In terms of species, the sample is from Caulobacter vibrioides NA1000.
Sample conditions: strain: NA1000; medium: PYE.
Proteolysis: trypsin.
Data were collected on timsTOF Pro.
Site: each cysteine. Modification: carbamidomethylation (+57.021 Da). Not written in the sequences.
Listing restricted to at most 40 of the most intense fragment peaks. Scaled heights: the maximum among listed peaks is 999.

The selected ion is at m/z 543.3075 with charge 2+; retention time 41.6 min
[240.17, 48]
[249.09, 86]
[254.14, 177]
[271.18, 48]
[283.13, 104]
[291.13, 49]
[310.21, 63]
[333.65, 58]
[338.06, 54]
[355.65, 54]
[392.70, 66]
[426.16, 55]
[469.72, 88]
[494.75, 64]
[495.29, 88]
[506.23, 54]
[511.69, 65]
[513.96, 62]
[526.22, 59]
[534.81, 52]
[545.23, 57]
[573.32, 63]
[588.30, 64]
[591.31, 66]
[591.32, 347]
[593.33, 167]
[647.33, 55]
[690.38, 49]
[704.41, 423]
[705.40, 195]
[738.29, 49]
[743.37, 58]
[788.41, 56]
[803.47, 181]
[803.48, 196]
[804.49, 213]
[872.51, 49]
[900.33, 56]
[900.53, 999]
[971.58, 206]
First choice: GGAPVLATMLR
Match confidence: 99%
Modifications: none
Elemental formula: C47H84N14O13S
Mass error: -5.4 ppm
Bond coverage: 5 of 10
Cleavage: one end was not made by the enzyme
Residues whose order the peaks leave open: A7-R11
Fragment assignments: 271.18 y2-NH3; 310.21 internal PVL; 495.29 b6; 534.81 p-NH3²⁺; 573.32 y5-H2O; 591.32 y5; 704.41 y6; 803.48 y7; 900.53 y8; 971.58 y9